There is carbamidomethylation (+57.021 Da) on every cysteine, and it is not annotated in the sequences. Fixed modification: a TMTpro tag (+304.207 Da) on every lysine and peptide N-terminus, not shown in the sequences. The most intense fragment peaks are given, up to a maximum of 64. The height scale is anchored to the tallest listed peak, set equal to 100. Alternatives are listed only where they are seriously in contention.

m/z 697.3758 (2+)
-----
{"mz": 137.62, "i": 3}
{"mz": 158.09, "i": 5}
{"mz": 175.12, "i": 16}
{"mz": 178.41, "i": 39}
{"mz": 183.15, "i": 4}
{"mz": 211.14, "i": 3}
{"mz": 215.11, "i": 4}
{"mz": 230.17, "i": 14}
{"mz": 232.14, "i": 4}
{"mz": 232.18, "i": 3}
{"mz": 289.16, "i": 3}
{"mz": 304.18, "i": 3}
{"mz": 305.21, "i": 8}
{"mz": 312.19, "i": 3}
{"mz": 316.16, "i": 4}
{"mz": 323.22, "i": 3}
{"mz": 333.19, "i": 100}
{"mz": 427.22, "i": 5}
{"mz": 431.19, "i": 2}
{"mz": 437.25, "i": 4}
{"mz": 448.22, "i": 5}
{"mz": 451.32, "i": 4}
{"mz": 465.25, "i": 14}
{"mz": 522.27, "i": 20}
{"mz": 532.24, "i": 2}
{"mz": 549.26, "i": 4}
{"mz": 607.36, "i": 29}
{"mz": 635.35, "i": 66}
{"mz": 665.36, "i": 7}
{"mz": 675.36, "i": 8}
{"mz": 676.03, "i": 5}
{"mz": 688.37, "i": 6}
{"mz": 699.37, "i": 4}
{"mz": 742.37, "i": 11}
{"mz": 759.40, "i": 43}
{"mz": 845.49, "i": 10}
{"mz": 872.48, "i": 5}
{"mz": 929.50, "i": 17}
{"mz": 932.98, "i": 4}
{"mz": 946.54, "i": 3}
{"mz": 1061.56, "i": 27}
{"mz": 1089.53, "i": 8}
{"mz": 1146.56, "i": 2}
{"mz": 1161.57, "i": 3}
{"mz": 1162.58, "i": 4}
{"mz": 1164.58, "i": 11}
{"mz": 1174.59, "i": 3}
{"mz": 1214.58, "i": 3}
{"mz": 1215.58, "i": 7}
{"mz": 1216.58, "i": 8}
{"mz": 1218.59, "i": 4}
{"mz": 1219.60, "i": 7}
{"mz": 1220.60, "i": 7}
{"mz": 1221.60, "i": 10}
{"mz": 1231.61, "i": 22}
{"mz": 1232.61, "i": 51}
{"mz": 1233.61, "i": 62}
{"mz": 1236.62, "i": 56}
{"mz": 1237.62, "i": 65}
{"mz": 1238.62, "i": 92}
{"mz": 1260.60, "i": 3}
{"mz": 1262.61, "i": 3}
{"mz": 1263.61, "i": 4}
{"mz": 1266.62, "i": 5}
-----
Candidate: CGIPITDTGR [0.99]
Modifications: only the fixed ones; Molecular formula: C52[13C]7H101N15[15N]2O19S; Monoisotopic mass: 1392.7356 Da; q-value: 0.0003; Taxon: Homo sapiens; Measured neutral mass: 1392.737 Da; Specificity: one end was not made by the enzyme; Order not shown by the fragments: P4-I5
Assignments:
-----
{"mz": 137.62, "i": 3} <?>
{"mz": 158.09, "i": 5} <y(1)-NH3>
{"mz": 175.12, "i": 16} <y(1)>
{"mz": 178.41, "i": 39} <?>
{"mz": 183.15, "i": 4} <internal IP-CO>
{"mz": 211.14, "i": 3} <internal IP>
{"mz": 215.11, "i": 4} <y(2)-NH3>
{"mz": 230.17, "i": 14} <?>
{"mz": 232.14, "i": 4} <y(2)>
{"mz": 232.18, "i": 3} <?>
{"mz": 289.16, "i": 3} <?>
{"mz": 304.18, "i": 3} <?>
{"mz": 305.21, "i": 8} <cleaved tag>
{"mz": 312.19, "i": 3} <internal PIT>
{"mz": 316.16, "i": 4} <y(3)-NH3>
{"mz": 323.22, "i": 3} <?>
{"mz": 333.19, "i": 100} <y(3)>
{"mz": 427.22, "i": 5} <internal PITD>
{"mz": 431.19, "i": 2} <y(4)-NH3>
{"mz": 437.25, "i": 4} <a(1)>
{"mz": 448.22, "i": 5} <y(4)>
{"mz": 451.32, "i": 4} <?>
{"mz": 465.25, "i": 14} <b(1)>
{"mz": 522.27, "i": 20} <b(2)>
{"mz": 532.24, "i": 2} <y(5)-NH3>
{"mz": 549.26, "i": 4} <y(5)>
{"mz": 607.36, "i": 29} <a(3)>
{"mz": 635.35, "i": 66} <b(3)>
{"mz": 665.36, "i": 7} <?>
{"mz": 675.36, "i": 8} <?>
{"mz": 676.03, "i": 5} <?>
{"mz": 688.37, "i": 6} <precursor-H2O 2+>
{"mz": 699.37, "i": 4} <?>
{"mz": 742.37, "i": 11} <y(7)-NH3>
{"mz": 759.40, "i": 43} <y(7)>
{"mz": 845.49, "i": 10} <b(5)>
{"mz": 872.48, "i": 5} <y(8)>
{"mz": 929.50, "i": 17} <y(9)>
{"mz": 932.98, "i": 4} <?>
{"mz": 946.54, "i": 3} <b(6)>
{"mz": 1061.56, "i": 27} <b(7)>
{"mz": 1089.53, "i": 8} <?>
{"mz": 1146.56, "i": 2} <?>
{"mz": 1161.57, "i": 3} <?>
{"mz": 1162.58, "i": 4} <?>
{"mz": 1164.58, "i": 11} <?>
{"mz": 1174.59, "i": 3} <?>
{"mz": 1214.58, "i": 3} <?>
{"mz": 1215.58, "i": 7} <?>
{"mz": 1216.58, "i": 8} <?>
{"mz": 1218.59, "i": 4} <?>
{"mz": 1219.60, "i": 7} <?>
{"mz": 1220.60, "i": 7} <?>
{"mz": 1221.60, "i": 10} <?>
{"mz": 1231.61, "i": 22} <?>
{"mz": 1232.61, "i": 51} <?>
{"mz": 1233.61, "i": 62} <?>
{"mz": 1236.62, "i": 56} <?>
{"mz": 1237.62, "i": 65} <?>
{"mz": 1238.62, "i": 92} <?>
{"mz": 1260.60, "i": 3} <?>
{"mz": 1262.61, "i": 3} <?>
{"mz": 1263.61, "i": 4} <?>
{"mz": 1266.62, "i": 5} <?>
-----

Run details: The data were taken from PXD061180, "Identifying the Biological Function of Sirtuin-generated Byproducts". The sample was obtained from Homo sapiens. Conditions of this sample: strain: HCT116; material: cell lysate; extract: soluble fraction after 48-58 °C heat gradient; multiplexed treatments: water control, O-acetyl-ADP-ribose, ADP-ribose, nicotinamide, NAD, AMP (1 mM each). The enzyme used for digestion was trypsin. The measurements used Orbitrap Fusion Lumos as the mass spectrometer and HCD for fragmentation.